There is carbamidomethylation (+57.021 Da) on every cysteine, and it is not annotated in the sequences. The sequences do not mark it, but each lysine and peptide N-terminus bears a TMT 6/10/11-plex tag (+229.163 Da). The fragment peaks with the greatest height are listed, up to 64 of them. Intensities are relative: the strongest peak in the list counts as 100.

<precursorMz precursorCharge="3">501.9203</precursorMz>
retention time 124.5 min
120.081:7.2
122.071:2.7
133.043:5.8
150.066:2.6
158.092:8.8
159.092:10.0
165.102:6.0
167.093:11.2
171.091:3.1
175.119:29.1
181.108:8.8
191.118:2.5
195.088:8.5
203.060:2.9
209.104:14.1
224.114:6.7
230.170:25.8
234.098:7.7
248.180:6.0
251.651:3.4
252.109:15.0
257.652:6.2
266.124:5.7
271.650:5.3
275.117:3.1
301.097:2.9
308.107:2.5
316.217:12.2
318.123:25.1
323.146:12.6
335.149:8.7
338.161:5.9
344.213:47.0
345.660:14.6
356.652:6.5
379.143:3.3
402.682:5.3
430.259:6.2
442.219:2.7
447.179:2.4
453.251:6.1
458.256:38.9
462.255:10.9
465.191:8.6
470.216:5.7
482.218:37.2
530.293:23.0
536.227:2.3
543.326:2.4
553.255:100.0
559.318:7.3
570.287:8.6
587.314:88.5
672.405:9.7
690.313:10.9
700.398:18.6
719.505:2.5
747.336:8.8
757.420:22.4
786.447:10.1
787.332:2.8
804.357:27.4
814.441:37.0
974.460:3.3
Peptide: NWGLGGHAFCR
Conf.: 0.99
Mods: only the fixed ones | Elemental formula: C64[13C]4H99N20[15N]O16S | Share of listed intensity explained: 82% | Backbone bonds with an ion: 10 of 10 | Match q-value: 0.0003 | Source protein: Coagulation factor XII (F12, P00748) | Taxon: Homo sapiens | Measured neutral mass: 1502.739 Da
Identified fragments:
  120.081 immonium F
  133.043 immonium C(cam)
  158.092 y1-17
  159.092 immonium W
  167.093 internal GH-28
  175.119 y1
  181.108 internal HA-28
  195.088 internal GH
  209.104 internal HA
  230.170 intact tag
  252.109 internal GGH
  266.124 internal GHA
  308.107 internal FC
  316.217 a1
  318.123 y2-17
  323.146 internal GGHA
  335.149 y2
  344.213 b1
  345.660 y5^2+
  379.143 internal AFC
  402.682 y7^2+
  465.191 y3-17
  482.218 y3
  530.293 b2
  536.227 y4-17
  553.255 y4
  559.318 a3
  570.287 b3-17
  587.314 b3
  672.405 a4
  690.313 y5
  700.398 b4
  747.336 y6
  757.420 b5
  786.447 a6
  787.332 y7-17
  804.357 y7
  814.441 b6
  974.460 y9

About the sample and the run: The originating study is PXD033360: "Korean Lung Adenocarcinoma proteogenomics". The sample originates from Homo sapiens. Experimental condition: material: lung tissue; clinical group: never-smoker lung adenocarcinoma without EGFR or ALK alteration; extract: tryptic peptides, high-pH reversed-phase fraction, global proteome; fraction: 15. Proteolytic enzyme: trypsin. These are HCD spectra acquired on Q Exactive.